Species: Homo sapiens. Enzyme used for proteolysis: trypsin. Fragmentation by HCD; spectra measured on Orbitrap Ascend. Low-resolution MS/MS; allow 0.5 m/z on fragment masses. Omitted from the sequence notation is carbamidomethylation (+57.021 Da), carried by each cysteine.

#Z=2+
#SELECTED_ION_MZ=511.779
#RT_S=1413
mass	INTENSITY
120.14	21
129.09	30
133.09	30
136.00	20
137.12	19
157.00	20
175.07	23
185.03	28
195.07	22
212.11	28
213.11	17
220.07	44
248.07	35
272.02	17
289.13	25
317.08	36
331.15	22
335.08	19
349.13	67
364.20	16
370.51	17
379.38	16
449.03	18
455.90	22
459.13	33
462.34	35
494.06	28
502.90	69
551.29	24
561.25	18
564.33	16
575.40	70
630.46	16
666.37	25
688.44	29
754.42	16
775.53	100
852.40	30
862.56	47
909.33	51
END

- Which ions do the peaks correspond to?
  [(212.11, "y2 +GK[+8.0142]"), (349.13, "y3 +H"), (462.34, "y4 +L"), (575.40, "y5 +L"), (688.44, "y6 +I"), (775.53, "y7 +S"), (862.56, "y8 +S"), (248.07, "b2 +CS"), (335.08, "b3 +S"), (561.25, "b5 +IL"), (195.07, "y2-NH3"), (331.15, "y3-H2O"), (379.38, "y7-H2O^2"), (317.08, "b3-H2O"), (133.09, "a1"), (220.07, "a2"), (502.90, "p-H2O^2")]

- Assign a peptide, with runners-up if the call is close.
  1. CSSILLHGK[+8.0142] 99%

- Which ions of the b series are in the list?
  b2, b3 and b5.